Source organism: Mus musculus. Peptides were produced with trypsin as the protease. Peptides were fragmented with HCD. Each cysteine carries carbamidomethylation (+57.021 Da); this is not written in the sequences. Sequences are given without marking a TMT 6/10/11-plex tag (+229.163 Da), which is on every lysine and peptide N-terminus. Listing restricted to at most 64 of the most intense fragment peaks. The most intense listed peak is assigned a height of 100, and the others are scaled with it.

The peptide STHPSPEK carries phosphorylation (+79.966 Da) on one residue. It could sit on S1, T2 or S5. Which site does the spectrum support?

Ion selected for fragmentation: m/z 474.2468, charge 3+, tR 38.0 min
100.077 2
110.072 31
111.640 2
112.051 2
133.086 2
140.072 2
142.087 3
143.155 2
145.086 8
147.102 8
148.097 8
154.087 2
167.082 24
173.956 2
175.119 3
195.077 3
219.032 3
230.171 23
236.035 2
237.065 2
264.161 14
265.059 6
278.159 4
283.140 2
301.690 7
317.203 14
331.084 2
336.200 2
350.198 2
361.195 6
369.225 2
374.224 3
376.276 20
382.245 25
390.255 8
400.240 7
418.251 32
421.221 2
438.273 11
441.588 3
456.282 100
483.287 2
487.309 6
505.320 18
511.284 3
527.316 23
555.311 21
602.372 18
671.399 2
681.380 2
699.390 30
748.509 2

S5 is the modified position, so the peptide reads STHPS(+79.97)PEK. Take b3^2 at 278.159, b2 at 418.251 and b3 at 555.311: this evidence fits S5 and not T2. The site that agrees with b1 at 317.203, b2 at 418.251 and b3 at 555.311 is S5 and not S1.

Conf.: almost certain
Explained peaks:
376.28,y1
505.32,y2
602.37,y3
301.69,y3^2
317.20,b1
418.25,b2
555.31,b3
278.16,b3^2
487.31,y2-H2O
671.40,y4-H3PO4
336.20,y4-H3PO4^2
400.24,b2-H2O
361.20,b5-H3PO4^2
390.26,a2
527.32,a3
441.59,precursor-H3PO4^3
237.07,int PS(+79.97)-CO
265.06,int PS(+79.97)
110.07,immonium H
230.17,intact tag